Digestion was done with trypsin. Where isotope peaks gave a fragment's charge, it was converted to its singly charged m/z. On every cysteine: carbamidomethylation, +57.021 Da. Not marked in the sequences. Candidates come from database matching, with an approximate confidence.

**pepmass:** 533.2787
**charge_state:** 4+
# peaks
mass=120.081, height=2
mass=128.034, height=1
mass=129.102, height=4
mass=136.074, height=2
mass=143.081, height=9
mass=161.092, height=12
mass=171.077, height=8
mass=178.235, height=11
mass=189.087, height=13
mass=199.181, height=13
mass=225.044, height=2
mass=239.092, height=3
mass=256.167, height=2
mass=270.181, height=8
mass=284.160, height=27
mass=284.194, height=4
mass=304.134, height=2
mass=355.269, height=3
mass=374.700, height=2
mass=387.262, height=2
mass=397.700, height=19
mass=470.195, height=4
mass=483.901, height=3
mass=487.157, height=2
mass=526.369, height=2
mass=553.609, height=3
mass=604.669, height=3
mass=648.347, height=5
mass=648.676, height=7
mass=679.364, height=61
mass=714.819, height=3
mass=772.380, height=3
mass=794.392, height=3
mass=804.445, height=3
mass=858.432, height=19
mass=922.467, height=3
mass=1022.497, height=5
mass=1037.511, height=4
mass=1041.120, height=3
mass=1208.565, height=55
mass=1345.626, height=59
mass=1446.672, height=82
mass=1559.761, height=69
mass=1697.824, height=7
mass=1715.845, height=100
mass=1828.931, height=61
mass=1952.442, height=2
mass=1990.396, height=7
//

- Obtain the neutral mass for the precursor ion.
  The calculation (m/z − 1.00728) × 4 returns 2129.086 Da.

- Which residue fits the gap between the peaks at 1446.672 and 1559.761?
  The gap comes to 113.089. The residue that fits is leucine or isoleucine (L/I), residue mass 113.084.

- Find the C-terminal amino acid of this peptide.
  Arginine, i.e. R.

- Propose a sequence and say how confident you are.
  STLLGVLTHGELDN[Deamidated]GRGYAR
P(correct): 0.98
Runners-up: none in contention

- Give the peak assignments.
  136.074 Imm-Y; 161.092 a(2); 171.077 b(2)-H2O; 189.087 b(2); 270.181 int LGV; 284.160 b(3)-H2O; 397.700 y(7)^2; 553.609 y(15)^3; 679.364 y(6); 794.392 y(7); 858.432 y(16)^2; 1022.497 y(9); 1208.565 y(11); 1345.626 y(12); 1446.672 y(13); 1559.761 y(14); 1697.824 y(16)-H2O; 1715.845 y(16); 1828.931 y(17)

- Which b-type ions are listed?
  b2.

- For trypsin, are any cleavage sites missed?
  1; cleavage was missed after R16.

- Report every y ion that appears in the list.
  y6, y7, y9, y11, y12, y13, y14, y15, y16 and y17.

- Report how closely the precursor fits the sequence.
  Error -0.4 ppm vs. calculated m/z 533.2789.